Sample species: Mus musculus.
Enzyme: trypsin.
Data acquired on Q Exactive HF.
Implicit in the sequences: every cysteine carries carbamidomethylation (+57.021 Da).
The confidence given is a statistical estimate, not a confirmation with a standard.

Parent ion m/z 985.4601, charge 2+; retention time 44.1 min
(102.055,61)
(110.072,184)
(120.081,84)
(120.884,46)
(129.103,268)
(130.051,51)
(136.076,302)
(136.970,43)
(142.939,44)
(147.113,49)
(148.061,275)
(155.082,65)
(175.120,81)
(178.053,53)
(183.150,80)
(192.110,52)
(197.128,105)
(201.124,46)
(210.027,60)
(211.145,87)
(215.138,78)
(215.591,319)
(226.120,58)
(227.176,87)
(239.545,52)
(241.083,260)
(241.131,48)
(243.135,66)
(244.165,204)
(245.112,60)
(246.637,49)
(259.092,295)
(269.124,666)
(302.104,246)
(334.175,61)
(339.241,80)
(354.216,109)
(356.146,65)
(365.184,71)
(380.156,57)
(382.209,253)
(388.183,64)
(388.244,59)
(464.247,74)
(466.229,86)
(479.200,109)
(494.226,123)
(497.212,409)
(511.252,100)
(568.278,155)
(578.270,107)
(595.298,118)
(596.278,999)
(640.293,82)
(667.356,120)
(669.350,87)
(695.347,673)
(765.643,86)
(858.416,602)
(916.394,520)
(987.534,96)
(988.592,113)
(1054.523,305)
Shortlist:
#1 SNASHVVYPVPGNLEEEE, probability 0.90
Elemental formula: C85H128N22O32; Calculated mass: 1968.9065 Da; Precursor error: -0.4 ppm; Bond coverage: 6 of 17; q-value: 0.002; Organism: Mus musculus
Annotation: 596.278 b6; 695.347 b7; 269.124 PGN internal; 858.416 b8; 916.394 y8; 497.212 b5; 1054.523 b10; 136.076 immonium Y; 259.092 y2-H2O; 148.061 y1; 382.209 PGNL internal; 110.072 immonium H; 667.356 a7; 479.200 b5-H2O; 578.270 b6-H2O; 197.128 PV internal; 511.252 PGNLE internal; 640.293 PGNLEE internal; 215.138 LE-CO internal; 243.135 LE internal; 155.082 PG internal; 102.055 immonium E; 130.051 y1-H2O